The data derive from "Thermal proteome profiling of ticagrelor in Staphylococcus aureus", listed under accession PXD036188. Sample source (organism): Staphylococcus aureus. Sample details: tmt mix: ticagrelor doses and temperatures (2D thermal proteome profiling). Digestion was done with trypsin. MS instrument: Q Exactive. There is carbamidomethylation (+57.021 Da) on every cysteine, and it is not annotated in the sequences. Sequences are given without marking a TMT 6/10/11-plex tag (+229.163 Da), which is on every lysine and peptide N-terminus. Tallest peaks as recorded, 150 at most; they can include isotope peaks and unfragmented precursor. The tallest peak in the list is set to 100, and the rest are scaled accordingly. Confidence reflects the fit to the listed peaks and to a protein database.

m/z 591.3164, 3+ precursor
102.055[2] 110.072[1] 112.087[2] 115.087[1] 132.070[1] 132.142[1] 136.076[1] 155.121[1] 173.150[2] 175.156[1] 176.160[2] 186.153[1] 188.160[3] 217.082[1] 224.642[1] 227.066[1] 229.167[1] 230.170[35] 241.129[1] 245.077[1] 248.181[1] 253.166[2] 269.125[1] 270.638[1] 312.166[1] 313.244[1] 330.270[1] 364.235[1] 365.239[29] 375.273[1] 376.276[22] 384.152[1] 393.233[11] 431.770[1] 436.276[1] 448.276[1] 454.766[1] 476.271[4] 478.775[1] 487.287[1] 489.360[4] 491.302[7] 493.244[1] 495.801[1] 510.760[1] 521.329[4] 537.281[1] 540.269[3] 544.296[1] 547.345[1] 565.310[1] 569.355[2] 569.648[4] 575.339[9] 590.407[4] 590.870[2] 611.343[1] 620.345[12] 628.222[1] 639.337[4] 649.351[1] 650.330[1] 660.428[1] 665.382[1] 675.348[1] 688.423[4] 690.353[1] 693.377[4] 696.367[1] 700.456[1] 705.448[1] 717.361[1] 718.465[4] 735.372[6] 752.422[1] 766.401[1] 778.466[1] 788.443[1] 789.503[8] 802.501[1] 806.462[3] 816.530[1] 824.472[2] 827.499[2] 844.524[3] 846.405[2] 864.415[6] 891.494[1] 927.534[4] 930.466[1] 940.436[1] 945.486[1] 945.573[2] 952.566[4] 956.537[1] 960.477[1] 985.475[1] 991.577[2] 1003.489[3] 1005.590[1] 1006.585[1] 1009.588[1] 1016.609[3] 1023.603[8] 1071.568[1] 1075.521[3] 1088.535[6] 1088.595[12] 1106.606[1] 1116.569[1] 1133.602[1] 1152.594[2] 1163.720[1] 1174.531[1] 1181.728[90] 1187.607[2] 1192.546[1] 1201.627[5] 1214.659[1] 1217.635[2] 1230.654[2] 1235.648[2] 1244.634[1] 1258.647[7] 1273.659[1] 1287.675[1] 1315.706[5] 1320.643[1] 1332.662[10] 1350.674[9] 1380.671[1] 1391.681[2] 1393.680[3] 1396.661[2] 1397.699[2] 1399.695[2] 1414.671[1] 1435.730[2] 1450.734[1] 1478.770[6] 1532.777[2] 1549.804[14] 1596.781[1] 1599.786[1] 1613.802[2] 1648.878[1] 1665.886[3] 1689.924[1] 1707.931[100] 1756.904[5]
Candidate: YM(ox)VIREDEDK (confidence 99%)
PTMs: oxidation on M2; Elemental formula: C71[13C]8H128N16[15N]2O25S; Calculated monoisotopic mass: 1770.9228 Da; Intensity explained: 34%; Bonds covered: 9 of 9; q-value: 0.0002; From protein: Small ribosomal subunit protein bS6 (rpsF, P66595); Position in protein: 89-98
Fragment annotation:
102.055 → E immonium
112.087 → R-NH3 immonium
136.076 → Y immonium
230.170 → cleaved tag
365.239 → a(1)
376.276 → y(1)
393.233 → b(1)
454.766 → b(5) 2+
476.271 → b(2)-CH4SO
491.302 → y(2)
510.760 → y(6) 2+
540.269 → b(2)
575.339 → b(3)-CH4SO
611.343 → a(3)
620.345 → y(3)
639.337 → b(3)
688.423 → b(4)-CH4SO
690.353 → y(9) 2+
717.361 → y(4)-H2O
735.372 → y(4)
752.422 → b(4)
844.524 → b(5)-CH4SO
846.405 → y(5)-H2O
864.415 → y(5)
891.494 → b(5)-NH3
1003.489 → y(6)-NH3
1088.595 → b(7)-CH4SO
1116.569 → y(7)-NH3
1133.602 → y(7)
1152.594 → b(7)
1214.659 → y(8)-H2O
1217.635 → b(8)-CH4SO
1315.706 → y(9)-CH4SO
1332.662 → b(9)-CH4SO
1396.661 → b(9)